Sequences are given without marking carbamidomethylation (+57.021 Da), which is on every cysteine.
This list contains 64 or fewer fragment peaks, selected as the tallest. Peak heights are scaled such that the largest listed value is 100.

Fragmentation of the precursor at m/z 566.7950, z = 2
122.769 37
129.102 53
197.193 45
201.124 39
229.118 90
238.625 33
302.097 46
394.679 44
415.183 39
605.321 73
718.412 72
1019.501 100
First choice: IDADISENKK - very likely, 90%
Modifications: none
Formula: C47H81N13O19
Calculated mass: 1131.5772 Da
Precursor mass error: -1.5 ppm
Intensity explained: 76%
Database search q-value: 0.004
Stretches of unproven order: A3-D4, S6-K10
Ion assignments: 1019.501 = y9+; 229.118 = b2+; 605.321 = y5+; 718.412 = y6+; 129.102 = y1-H2O+; 302.097 = int DAD; 201.124 = a2+; 415.183 = b4+

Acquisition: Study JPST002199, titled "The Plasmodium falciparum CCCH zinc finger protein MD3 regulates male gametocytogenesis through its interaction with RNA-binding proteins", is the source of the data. Conditions of this sample: organism: Plasmodium falciparum. The peptides result from digestion with trypsin. Fragmented using HCD.